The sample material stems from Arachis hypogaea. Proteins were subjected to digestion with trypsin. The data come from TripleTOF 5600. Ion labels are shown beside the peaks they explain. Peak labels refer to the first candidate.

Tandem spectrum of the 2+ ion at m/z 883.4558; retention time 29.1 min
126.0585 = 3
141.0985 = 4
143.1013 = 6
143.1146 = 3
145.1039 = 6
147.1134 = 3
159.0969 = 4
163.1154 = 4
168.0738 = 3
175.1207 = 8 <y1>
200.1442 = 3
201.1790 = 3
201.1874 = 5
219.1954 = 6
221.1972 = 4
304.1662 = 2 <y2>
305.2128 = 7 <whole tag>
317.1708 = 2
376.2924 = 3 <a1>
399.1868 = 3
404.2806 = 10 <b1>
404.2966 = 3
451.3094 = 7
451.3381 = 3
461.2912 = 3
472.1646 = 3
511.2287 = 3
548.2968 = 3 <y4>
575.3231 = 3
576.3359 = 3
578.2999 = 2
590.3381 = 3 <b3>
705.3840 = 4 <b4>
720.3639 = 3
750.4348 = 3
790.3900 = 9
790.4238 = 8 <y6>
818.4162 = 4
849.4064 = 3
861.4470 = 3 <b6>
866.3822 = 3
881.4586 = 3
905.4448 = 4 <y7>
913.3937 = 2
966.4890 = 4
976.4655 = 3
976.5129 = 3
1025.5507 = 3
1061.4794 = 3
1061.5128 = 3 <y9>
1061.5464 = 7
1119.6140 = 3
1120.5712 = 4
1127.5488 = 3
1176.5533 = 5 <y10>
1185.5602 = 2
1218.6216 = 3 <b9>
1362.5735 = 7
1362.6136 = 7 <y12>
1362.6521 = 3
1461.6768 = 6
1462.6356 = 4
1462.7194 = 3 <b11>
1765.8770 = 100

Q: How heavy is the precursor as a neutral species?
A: Neutral mass: 1764.897 Da; formula: (m/z − 1.00728) × 2.

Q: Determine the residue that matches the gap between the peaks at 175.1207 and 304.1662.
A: The interval measures 129.0455 and matches glutamate (E), residue mass 129.0426.

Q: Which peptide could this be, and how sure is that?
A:
  (itraq8)-VGEDGVDIEMLER, probability 0.99

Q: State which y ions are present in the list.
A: y1, y2, y4, y6, y7, y9, y10 and y12.

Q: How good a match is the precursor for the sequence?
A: Calculated m/z: 883.4508; error: +5.6 ppm.

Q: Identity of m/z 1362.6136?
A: You are looking at y12 at m/z 1362.6136, which corresponds to the last 12 residues (GEDGVDIEMLER), charge 1+.